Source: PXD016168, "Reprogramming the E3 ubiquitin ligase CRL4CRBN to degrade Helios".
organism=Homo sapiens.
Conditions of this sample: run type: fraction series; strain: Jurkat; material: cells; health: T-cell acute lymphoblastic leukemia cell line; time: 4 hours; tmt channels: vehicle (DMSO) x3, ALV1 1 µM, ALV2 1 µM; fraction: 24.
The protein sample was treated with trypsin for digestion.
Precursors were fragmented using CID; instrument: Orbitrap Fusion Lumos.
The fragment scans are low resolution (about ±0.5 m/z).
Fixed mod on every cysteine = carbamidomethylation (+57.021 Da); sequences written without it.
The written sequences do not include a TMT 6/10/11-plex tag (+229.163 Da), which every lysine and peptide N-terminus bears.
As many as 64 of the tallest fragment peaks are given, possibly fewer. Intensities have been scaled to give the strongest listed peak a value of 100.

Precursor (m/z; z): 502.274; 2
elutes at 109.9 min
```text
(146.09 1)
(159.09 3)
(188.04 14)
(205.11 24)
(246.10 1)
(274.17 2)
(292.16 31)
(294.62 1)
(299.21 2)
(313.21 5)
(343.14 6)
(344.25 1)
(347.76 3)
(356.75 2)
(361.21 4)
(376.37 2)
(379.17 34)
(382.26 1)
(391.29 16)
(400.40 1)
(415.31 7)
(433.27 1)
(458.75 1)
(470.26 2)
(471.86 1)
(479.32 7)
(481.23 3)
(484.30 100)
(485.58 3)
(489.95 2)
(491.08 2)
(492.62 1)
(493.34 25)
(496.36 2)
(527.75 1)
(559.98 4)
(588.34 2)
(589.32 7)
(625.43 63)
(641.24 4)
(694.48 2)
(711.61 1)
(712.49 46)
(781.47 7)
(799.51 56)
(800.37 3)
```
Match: ANPISSW - confident
Modifications: only the fixed ones
Elemental formula: C43[13C]4H71N10[15N]O13
Backbone bonds with an ion: 4 of 6
Species: Homo sapiens
Precursor neutral mass: 1002.533 Da
Fragment assignments: 159.09 = imm. W | 188.04 = y(1)-NH3 | 205.11 = y(1) | 292.16 = y(2) | 361.21 = y(3)-H2O | 379.17 = y(3) | 415.31 = b(2) | 484.30 = a(3) | 493.34 = parent-H2O++ | 589.32 = y(5) | 625.43 = b(4) | 712.49 = b(5) | 781.47 = b(6)-H2O | 799.51 = b(6) | 800.37 = b(6) isotope